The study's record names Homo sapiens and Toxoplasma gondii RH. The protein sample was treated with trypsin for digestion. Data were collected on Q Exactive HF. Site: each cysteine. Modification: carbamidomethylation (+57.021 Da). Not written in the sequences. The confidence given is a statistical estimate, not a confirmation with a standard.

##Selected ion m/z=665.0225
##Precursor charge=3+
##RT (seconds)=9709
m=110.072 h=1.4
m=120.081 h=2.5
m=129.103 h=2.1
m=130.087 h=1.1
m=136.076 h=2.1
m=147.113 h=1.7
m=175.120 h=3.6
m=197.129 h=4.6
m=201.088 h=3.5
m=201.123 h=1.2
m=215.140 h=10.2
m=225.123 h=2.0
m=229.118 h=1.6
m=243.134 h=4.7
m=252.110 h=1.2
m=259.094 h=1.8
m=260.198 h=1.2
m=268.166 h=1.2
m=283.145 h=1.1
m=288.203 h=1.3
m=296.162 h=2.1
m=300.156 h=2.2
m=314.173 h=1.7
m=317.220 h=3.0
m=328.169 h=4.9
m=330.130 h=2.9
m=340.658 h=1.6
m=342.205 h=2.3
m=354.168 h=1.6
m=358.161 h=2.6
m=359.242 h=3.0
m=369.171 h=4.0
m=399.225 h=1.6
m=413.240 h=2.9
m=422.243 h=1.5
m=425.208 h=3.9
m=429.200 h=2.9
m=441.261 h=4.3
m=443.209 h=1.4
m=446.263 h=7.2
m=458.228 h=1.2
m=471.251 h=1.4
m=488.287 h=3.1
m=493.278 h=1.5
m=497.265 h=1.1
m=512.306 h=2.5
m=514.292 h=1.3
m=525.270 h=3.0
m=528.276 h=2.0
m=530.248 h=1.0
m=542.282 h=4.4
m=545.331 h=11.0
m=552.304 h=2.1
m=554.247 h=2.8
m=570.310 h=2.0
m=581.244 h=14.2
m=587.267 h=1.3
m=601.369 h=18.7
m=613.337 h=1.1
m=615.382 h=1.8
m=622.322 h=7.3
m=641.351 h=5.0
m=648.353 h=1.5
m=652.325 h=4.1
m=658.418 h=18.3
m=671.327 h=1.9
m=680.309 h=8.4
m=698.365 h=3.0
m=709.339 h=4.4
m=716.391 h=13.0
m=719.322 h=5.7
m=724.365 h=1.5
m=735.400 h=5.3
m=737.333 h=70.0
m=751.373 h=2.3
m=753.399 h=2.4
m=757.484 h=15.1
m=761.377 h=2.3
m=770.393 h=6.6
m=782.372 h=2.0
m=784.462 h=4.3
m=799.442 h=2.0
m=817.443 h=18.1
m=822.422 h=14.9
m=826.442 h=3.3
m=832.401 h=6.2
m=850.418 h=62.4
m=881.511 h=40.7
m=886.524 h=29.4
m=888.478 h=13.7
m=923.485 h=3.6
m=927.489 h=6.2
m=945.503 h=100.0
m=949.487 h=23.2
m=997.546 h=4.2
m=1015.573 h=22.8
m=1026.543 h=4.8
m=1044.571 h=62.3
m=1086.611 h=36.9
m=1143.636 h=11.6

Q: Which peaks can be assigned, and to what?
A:
ion	m/z
y1	175.120
y2	288.203
y3	359.242
y4	488.287
y5	601.369
y6	716.391
y7	817.443
y8	888.478
y9	945.503
y10	1044.571
y11	1143.636
b2	252.110
b7	581.244
b8	680.309
b8++	340.658
b9	737.333
b9++	369.171
b10	850.418
b11	949.487
b17++	753.399
y4-NH3	471.251
y7-H2O	799.442
y9-H2O	927.489
b9-H2O	719.322
b10-H2O	832.401
a9	709.339
a10	822.422
internal-EA	201.088
internal-DI-CO	201.123
internal-IE-CO	215.140
internal-IE-H2O	225.123
internal-DI	229.118
internal-IE	243.134
internal-IEA-H2O	296.162
internal-IEA	314.173
internal-DIE	358.161
internal-DIEA	429.200
imm(H)	110.072

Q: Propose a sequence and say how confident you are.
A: HNASGGGVGLVVGATDIEALR (0.99)

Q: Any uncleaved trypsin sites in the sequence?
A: No site was missed.